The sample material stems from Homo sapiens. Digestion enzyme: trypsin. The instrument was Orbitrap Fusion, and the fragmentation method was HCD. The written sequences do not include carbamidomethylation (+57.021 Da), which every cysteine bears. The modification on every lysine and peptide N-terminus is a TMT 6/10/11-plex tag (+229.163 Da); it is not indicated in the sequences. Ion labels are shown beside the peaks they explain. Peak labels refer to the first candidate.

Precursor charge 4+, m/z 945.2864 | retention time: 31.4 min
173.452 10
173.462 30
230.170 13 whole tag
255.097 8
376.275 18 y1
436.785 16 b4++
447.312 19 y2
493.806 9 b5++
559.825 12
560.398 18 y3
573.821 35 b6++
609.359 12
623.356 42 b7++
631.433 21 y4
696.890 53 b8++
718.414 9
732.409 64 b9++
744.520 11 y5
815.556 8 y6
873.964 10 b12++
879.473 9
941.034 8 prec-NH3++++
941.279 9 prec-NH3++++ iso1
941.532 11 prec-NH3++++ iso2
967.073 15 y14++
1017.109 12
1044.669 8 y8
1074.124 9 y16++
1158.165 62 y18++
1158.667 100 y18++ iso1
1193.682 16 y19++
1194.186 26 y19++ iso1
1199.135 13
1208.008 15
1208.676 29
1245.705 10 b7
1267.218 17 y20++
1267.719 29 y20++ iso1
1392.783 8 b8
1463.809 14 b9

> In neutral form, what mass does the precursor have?
The neutral mass is 3777.116 Da, from (m/z − 1.00728) × 4.

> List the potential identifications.
KLGN[+0.9840]NCVFAPADVTSEKDVQTALALAK
Match confidence: 0.90